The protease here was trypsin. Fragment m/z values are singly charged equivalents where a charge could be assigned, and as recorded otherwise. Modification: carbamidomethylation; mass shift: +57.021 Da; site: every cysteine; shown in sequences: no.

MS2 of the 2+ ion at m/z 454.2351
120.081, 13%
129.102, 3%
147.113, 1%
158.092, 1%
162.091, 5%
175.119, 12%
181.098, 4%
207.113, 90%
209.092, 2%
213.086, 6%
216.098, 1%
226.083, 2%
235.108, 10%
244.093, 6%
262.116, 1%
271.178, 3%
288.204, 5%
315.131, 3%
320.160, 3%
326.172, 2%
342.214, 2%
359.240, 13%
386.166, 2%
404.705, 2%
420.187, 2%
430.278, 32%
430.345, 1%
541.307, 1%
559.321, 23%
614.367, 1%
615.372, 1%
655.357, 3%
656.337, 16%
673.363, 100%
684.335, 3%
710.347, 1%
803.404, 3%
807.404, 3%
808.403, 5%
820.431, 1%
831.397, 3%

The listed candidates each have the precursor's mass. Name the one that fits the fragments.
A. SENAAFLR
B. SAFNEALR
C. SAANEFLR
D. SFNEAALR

D
Matched b and y fragment ions: 3 for A, 5 for B, 3 for C and 8 for D.

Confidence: 99%
Annotation:
  673.363 y6
  207.113 a2
  430.278 y4
  559.321 y5
  656.337 y6-NH3
  359.240 y3
  120.081 Imm-F
  175.119 y1
  235.108 b2
  244.093 internal-NE
  288.204 y2
  655.357 y6-H2O
  271.178 y2-NH3
  315.131 internal-NEA
  803.404 y7-NH3
  342.214 y3-NH3
  386.166 internal-NEAA
  226.083 internal-NE-H2O
  216.098 internal-NE-CO
  541.307 y5-H2O
  158.092 y1-NH3
  820.431 y7